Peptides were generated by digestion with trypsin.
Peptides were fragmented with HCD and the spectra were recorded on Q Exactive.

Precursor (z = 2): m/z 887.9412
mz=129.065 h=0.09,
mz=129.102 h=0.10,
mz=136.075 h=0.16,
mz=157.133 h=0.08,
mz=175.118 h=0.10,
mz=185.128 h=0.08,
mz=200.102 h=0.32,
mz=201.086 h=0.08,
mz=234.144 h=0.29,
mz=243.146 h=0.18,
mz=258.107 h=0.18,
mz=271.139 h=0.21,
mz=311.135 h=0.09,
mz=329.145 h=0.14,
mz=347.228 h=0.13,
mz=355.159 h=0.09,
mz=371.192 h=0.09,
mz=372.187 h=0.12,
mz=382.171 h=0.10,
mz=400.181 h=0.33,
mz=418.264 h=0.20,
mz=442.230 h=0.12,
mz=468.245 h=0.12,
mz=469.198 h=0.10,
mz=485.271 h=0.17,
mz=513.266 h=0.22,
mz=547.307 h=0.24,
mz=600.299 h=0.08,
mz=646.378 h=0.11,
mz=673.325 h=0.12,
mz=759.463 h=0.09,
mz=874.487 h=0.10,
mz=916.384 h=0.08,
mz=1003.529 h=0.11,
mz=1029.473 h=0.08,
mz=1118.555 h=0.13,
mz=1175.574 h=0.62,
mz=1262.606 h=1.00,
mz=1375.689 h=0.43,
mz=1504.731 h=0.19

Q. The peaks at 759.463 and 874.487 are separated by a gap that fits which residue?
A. They sit 115.024 apart, and that matches aspartate (D) (residue mass 115.027).

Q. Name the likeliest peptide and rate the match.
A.
1. AAGAELSGDEDLVEAISK (prob. 0.99)

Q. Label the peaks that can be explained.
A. 129.065 [internal AG]; 129.102 [y1-H2O]; 157.133 [internal AI-CO]; 185.128 [internal AI]; 200.102 [b3]; 201.086 [internal AE]; 234.144 [y2]; 243.146 [a4]; 258.107 [internal GAE]; 271.139 [b4]; 329.145 [internal AGAE]; 347.228 [y3]; 371.192 [internal GAEL]; 372.187 [a5]; 382.171 [b5-H2O]; 400.181 [b5]; 418.264 [y4]; 485.271 [a6]; 513.266 [b6]; 547.307 [y5]; 600.299 [b7]; 646.378 [y6]; 759.463 [y7]; 874.487 [y8]; 1003.529 [y9]; 1118.555 [y10]; 1175.574 [y11]; 1262.606 [y12]; 1375.689 [y13]; 1504.731 [y14]

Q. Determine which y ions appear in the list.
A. y2, y3, y4, y5, y6, y7, y8, y9, y10, y11, y12, y13 and y14.

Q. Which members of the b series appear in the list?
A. b3, b4, b5, b6 and b7.

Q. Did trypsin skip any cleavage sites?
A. There are none.

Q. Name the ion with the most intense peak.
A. The ion y12 gives the peak at m/z 1262.606; it corresponds to the last 12 residues (SGDEDLVEAISK), charge 1+.